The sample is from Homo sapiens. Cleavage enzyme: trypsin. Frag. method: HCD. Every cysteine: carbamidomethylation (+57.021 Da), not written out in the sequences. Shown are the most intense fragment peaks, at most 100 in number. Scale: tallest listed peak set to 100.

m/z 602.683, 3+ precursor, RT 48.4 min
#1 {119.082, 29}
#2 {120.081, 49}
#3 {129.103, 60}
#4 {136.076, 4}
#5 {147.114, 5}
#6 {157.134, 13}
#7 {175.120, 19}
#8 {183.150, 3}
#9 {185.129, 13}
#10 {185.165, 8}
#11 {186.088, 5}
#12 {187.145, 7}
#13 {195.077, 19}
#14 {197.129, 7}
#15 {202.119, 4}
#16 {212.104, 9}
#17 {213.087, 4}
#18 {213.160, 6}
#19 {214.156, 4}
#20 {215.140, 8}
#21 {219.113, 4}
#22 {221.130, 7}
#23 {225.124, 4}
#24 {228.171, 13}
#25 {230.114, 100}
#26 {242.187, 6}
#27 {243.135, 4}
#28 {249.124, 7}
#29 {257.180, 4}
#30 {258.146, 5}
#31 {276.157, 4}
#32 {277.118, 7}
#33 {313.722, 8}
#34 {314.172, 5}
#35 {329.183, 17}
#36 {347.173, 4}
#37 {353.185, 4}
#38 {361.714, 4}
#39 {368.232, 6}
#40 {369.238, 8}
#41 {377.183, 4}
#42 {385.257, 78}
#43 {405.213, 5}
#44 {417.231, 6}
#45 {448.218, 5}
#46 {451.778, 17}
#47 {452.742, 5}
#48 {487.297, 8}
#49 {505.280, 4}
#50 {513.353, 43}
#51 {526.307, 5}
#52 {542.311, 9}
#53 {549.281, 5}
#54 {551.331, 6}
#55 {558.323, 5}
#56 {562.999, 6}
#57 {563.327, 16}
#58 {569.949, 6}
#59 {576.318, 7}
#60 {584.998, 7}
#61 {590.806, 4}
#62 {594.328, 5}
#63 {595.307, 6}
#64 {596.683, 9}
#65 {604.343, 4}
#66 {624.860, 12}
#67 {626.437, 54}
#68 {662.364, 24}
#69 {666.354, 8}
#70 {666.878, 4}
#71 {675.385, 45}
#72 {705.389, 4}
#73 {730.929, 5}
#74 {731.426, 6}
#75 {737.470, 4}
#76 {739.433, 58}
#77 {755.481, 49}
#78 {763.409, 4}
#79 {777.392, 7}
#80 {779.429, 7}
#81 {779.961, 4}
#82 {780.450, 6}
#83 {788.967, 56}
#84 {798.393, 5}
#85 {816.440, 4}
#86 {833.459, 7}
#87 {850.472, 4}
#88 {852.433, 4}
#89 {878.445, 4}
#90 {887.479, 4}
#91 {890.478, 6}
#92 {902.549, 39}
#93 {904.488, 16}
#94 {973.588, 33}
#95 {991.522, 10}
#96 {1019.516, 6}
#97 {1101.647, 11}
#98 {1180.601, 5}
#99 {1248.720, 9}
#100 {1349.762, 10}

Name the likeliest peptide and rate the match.
TQVKTFQAFELKPLR
Conf.: 99%

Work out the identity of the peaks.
[(175.120, "y1"), (385.257, "y3"), (513.353, "y4"), (257.180, "y4++"), (626.437, "y5"), (313.722, "y5++"), (755.481, "y6"), (902.549, "y7"), (451.778, "y7++"), (973.588, "y8"), (487.297, "y8++"), (1101.647, "y9"), (551.331, "y9++"), (1248.720, "y10"), (624.860, "y10++"), (1349.762, "y11"), (675.385, "y11++"), (739.433, "y12++"), (788.967, "y13++"), (230.114, "b2"), (329.183, "b3"), (558.323, "b5"), (705.389, "b6"), (833.459, "b7"), (417.231, "b7++"), (904.488, "b8"), (1180.601, "b10"), (590.806, "b10++"), (368.232, "y3-NH3"), (737.470, "y6-H2O"), (369.238, "y6-H2O++"), (666.878, "y11-NH3++"), (779.961, "y13-H2O++"), (780.450, "y13-NH3++"), (212.104, "b2-H2O"), (213.087, "b2-NH3"), (202.119, "a2"), (596.683, "p-H2O+++"), (215.140, "int(EL-CO)"), (219.113, "int(AF)"), (221.130, "int(TF-CO)"), (225.124, "int(EL-H2O)"), (228.171, "int(VK)"), (242.187, "int(LK)"), (243.135, "int(EL)"), (249.124, "int(TF)"), (277.118, "int(FE)"), (347.173, "int(FQA)"), (377.183, "int(TFQ)"), (448.218, "int(TFQA)"), (505.280, "int(KTFQ)"), (120.081, "imm(F)")]